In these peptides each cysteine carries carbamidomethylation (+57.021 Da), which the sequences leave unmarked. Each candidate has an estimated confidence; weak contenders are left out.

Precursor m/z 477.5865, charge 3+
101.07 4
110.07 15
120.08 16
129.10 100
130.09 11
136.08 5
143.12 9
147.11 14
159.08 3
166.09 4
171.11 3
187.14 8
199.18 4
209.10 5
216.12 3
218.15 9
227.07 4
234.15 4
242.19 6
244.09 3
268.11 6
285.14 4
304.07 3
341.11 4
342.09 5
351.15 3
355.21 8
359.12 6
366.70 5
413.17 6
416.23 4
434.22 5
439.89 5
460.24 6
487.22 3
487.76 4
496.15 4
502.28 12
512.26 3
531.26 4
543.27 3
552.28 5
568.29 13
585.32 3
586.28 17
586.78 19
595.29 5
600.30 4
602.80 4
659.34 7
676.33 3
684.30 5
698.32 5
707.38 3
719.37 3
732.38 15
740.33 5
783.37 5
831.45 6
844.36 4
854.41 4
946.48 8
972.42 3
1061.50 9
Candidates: no confident match
Precursor neutral mass: 1429.738 Da

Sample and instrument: The specimen is from Borreliella burgdorferi. Sample conditions: run type: fraction series; strain: B31-5A4; extract: total proteome, high pH reversed-phase fractionation; fraction: fraction 2.